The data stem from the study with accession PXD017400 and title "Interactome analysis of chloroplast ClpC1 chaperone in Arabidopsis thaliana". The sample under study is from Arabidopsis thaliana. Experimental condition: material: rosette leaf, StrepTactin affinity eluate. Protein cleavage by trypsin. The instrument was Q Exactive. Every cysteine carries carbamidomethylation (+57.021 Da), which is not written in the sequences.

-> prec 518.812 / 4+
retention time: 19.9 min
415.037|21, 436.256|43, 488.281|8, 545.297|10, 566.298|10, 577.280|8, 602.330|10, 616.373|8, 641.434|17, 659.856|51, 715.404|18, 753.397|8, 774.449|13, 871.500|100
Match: TKKAVLIGINYPGTKAELR
ID confidence: very likely
Calculated mass: 2071.2154 Da
Cleavages seen: 6 of 18
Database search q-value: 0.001
Order not shown by the fragments: T1-L6, G8-Y11, G13-T14, A16-R19
Assigned peaks:
| m/z | ion |
|---|---|
| 436.256 | y8^2 |
| 488.281 | y4 |
| 566.298 | y10-NH3^2 |
| 616.373 | y5 |
| 641.434 | b6 |
| 659.856 | y12^2 |
| 774.449 | y7 |
| 871.500 | y8 |